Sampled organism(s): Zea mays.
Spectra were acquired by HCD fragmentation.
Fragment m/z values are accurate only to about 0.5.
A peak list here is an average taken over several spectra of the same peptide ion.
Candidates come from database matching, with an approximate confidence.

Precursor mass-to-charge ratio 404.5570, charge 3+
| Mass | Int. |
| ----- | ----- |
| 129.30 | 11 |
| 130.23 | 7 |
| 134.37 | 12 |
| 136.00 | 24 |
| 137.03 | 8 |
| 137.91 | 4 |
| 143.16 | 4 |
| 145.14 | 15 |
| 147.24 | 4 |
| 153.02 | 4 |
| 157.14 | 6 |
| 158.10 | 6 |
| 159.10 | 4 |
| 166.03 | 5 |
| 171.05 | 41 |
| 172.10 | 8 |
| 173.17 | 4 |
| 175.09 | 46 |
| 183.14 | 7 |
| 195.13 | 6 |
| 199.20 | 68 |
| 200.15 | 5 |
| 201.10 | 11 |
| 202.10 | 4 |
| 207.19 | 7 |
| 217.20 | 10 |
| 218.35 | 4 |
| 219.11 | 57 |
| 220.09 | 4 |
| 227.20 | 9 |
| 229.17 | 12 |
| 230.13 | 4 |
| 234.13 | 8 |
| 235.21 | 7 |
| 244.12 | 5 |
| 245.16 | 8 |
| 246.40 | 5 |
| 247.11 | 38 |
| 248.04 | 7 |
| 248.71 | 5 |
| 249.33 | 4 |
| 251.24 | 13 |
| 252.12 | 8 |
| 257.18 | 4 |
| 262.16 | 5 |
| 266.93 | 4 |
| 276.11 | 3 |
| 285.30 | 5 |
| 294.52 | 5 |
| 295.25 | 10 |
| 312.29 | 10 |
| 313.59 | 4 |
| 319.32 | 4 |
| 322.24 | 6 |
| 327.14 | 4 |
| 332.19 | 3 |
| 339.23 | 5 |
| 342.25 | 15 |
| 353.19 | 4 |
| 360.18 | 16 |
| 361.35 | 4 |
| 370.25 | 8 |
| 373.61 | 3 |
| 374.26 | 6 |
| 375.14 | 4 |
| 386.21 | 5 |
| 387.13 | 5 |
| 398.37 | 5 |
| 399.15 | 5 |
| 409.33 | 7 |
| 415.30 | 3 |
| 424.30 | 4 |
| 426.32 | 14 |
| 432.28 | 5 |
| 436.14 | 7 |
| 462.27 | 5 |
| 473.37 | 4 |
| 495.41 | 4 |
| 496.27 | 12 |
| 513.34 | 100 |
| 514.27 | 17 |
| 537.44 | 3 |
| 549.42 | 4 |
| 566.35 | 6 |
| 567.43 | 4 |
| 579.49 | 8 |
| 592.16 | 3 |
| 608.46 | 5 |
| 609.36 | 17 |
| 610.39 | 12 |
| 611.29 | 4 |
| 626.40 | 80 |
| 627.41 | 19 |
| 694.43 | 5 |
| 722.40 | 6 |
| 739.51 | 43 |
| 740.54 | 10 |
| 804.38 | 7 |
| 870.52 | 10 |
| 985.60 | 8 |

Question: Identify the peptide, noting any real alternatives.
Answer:
- LIDMLISNHR	almost certain, 99%

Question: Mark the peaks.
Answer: {"y4": 513.34, "y5": 626.40, "a2": 199.20, "y1": 175.09, "y6": 739.51, "y6+++": 247.11, "y5 M+1": 627.41, "y4 M+1": 514.27, "y5-NH3": 609.36, "b3": 342.25, "y3": 426.32, "y4-NH3": 496.27, "y7": 870.52, "y6 M+1": 740.54, "y2": 312.29, "y2-NH3": 295.25, "b2": 227.20, "y6++": 370.25, "y8": 985.60, "y1-NH3": 158.10, "b4": 473.37}

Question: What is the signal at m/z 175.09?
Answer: m/z 175.09 represents y1, namely the last residue (R), charge 1+.

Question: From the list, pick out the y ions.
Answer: y1, y2, y3, y4, y5, y6, y7 and y8.